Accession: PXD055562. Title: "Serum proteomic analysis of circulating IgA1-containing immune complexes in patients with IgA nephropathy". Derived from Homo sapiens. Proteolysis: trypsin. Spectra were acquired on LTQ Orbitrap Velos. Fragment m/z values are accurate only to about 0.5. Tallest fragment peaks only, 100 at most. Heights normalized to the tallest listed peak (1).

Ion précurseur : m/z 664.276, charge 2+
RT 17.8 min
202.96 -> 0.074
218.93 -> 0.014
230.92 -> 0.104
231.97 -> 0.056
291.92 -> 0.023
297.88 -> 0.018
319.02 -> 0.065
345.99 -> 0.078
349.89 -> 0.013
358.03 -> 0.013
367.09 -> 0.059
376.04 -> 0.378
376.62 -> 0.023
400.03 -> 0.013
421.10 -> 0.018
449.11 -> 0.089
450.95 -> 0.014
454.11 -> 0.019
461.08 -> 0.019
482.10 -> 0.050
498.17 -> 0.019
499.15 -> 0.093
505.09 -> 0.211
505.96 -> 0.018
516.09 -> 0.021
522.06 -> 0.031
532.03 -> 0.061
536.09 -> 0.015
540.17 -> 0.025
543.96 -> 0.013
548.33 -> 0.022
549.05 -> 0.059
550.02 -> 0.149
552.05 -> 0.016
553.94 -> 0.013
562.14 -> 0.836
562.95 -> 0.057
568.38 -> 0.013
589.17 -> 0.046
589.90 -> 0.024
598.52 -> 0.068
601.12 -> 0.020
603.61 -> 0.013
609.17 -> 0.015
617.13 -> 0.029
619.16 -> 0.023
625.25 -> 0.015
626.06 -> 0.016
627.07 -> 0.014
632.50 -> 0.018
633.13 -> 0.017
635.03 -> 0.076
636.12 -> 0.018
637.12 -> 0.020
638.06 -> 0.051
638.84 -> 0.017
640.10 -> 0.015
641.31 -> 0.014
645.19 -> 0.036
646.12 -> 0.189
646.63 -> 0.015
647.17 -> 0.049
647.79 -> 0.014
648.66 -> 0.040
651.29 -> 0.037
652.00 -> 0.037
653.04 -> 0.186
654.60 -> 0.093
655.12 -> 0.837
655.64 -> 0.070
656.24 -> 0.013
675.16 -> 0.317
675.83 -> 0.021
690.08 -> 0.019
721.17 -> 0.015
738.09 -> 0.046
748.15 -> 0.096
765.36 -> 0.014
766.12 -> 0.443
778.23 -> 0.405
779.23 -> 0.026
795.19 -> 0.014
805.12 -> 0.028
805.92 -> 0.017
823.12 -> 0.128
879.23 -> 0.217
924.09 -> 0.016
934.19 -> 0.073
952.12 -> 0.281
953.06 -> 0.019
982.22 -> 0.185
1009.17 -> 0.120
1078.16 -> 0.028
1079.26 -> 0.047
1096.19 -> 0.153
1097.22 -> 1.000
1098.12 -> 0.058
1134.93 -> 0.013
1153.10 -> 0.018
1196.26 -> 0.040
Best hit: MVDCTCLGEGSGR
Match confidence: 0.99
Formula: C50H86N16O20S3
Calculated monoisotopic mass: 1326.5366 Da
Intensity explained: 80%
Cleavages seen: 11 of 12
Taxon: Homo sapiens
Neutral mass: 1326.537 Da
Cleavage: one end was not made by the enzyme
Stretches of unproven order: G12-R13
Fragment ions: y11 (1097.22) | prec-H2O++ (655.12) | y6 (562.14) | b7 (766.12) | y8 (778.23) | y4 (376.04) | y7 (675.16) | b9 (952.12) | y9 (879.23) | y5 (505.09) | b6 (653.04) | y10 (982.22) | b11 (1096.19) | b5 (550.02) | b8 (823.12) | b10 (1009.17) | b2 (230.92) | b7-H2O (748.15) | b4 (449.11) | b3 (345.99) | b6-H2O (635.03) | a2 (202.96) | b9-H2O (934.19) | y3 (319.02) | b5-H2O (532.03) | y11++ (549.05) | y11 isotope (1098.12) | y6 isotope (562.95) | y2 (231.97) | a7 (738.09) | y12 (1196.26) | a5 (522.06) | b8-H2O (805.12) | b11-H2O (1078.16) | y8 isotope (779.23) | b9 isotope (953.06) | b6-H2O isotope (636.12) | y5 isotope (505.96) | b8-H2O isotope (805.92)